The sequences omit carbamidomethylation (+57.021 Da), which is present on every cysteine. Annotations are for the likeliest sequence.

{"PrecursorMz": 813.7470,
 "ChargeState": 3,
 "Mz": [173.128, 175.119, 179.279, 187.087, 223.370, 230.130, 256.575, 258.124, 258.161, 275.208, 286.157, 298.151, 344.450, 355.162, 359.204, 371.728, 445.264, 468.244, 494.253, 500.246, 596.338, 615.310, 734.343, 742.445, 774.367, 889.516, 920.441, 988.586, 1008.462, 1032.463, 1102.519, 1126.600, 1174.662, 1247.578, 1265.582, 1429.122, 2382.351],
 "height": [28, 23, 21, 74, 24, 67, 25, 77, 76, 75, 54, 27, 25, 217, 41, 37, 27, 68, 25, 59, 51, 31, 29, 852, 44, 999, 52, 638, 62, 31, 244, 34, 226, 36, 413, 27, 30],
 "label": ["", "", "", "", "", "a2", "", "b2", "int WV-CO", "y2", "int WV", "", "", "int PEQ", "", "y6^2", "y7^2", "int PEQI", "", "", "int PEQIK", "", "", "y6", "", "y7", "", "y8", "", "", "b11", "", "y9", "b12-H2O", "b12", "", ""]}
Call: AWKDGLSSADAYWVFPEQIKK
Probability: 0.90
Could also be: none close
Formula: C115H167N27O32
Monoisotopic mass: 2438.2270 Da
Mass error: -3.2 ppm
Explained intensity: 85%
Source protein: NFACT RNA-binding domain-containing protein (NVIE_022860, A0A060HSU3)
Residues: 514-534

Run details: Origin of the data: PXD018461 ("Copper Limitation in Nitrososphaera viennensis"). The sample under study is from Nitrososphaera viennensis EN76. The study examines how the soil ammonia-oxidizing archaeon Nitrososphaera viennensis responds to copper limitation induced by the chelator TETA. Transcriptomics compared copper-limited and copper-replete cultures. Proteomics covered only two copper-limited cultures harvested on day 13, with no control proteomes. The sample: strain: EN76; material: cells; treatment: copper limitation (TETA chelator); time: 13 days; extract: TRIzol protein extract. The peptides come from proteins digested with trypsin. Measurements were performed with Q Exactive Plus as the instrument. These are deconvoluted peaks, so an ion of higher charge, the precursor included, can appear at its 1+ m/z.